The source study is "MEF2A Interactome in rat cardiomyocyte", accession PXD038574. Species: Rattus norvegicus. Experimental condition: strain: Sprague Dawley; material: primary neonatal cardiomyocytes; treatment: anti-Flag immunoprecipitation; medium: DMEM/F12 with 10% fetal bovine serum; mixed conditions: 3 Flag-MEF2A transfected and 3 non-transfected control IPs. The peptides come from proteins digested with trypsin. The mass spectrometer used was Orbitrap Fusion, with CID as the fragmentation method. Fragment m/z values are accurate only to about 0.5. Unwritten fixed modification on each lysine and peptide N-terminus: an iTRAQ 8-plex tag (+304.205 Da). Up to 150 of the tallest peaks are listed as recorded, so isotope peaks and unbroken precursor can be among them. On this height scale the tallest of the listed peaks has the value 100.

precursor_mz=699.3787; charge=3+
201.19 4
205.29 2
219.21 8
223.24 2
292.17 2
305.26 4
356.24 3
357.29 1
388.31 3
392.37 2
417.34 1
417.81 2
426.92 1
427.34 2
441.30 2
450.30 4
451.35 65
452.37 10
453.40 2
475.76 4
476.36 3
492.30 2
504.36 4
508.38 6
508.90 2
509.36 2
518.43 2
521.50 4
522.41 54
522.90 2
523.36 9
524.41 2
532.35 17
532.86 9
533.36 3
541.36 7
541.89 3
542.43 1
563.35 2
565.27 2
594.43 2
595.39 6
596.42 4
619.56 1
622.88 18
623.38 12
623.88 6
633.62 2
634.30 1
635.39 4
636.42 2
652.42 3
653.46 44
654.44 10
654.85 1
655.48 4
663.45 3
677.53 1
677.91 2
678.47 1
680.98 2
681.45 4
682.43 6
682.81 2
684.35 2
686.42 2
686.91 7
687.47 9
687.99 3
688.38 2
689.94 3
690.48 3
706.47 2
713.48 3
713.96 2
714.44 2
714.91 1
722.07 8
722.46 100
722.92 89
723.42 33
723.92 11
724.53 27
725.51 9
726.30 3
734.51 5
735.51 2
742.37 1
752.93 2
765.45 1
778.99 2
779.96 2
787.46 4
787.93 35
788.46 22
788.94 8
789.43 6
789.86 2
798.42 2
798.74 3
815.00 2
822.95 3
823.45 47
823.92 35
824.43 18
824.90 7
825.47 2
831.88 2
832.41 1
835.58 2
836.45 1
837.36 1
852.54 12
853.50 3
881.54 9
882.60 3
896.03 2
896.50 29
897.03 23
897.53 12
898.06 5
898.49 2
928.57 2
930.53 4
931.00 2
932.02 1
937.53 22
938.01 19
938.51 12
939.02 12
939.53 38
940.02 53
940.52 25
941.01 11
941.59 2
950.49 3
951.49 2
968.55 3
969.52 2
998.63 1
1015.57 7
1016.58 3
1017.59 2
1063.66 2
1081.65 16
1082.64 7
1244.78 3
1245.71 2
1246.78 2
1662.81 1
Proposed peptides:
  STGLAFSLYQAMAK	0.99
Modified residues: only the fixed ones
Monoisotopic mass: 2095.1597 Da
Share of listed intensity explained: 43%
Backbone bonds with an ion: 11 of 13
From protein: Serpin H1 (Serpinh1, P29457)
Protein positions: 46-59
Organism: Rattus norvegicus
Fragment annotation: {"392.37": "b1", "451.35": "y1", "452.37": "y1+i", "475.76": "b7-18(2+)", "504.36": "y2-18", "508.38": "y6(2+)", "522.41": "y2", "532.35": "b3-18 or b8-18(2+)", "541.36": "b8(2+)", "622.88": "b9(2+)", "653.46": "y3", "654.44": "y3+i", "663.45": "b4", "686.91": "b10(2+)", "713.48": "b11-18(2+)", "722.46": "b11(2+)", "724.53": "y4", "725.51": "y4+i", "734.51": "b5", "735.51": "b5+i", "787.93": "b12(2+)", "823.45": "b13(2+)", "835.58": "y5-17", "836.45": "y5-17+i", "852.54": "y5", "853.50": "y5+i", "881.54": "b6", "882.60": "b6+i", "968.55": "b7", "969.52": "b7+i", "1015.57": "y6", "1016.58": "y6+i", "1063.66": "b8-18", "1081.65": "b8", "1082.64": "b8+i", "1244.78": "b9", "1245.71": "b9+i"}